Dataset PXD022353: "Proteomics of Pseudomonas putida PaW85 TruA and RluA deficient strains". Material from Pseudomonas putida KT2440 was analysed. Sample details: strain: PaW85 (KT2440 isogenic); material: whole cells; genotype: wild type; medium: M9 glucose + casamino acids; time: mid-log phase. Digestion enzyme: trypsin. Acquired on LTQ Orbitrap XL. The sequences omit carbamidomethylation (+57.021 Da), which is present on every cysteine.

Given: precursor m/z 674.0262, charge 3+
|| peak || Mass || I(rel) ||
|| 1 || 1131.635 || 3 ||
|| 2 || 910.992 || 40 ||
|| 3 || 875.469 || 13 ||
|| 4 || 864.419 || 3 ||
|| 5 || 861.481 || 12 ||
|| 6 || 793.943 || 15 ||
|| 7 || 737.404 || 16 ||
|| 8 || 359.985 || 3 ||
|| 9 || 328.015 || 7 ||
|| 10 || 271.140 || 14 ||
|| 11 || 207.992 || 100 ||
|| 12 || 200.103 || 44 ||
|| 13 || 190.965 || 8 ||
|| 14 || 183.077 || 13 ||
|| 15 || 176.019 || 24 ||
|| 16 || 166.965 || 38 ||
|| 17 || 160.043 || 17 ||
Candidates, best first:
1) AQAYINEVAAKGETIASRK (90%)
PTMs: none; Error: -9.0 ppm; Explained intensity: 46%; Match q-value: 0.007; From protein: Transketolase (tktA, Q88D62); Position in protein: 340-358; Order not fixed by the main ion series: A1-Q2, N6-V8, A9-K11, G12-K19
Peak identities: 183.077 (b2-NH3+) | 200.103 (b2+) | 271.140 (b3+) | 737.404 (y14++) | 793.943 (y15++) | 861.481 (y8+) | 875.469 (y16++) | 910.992 (y17++) | 1131.635 (y11+)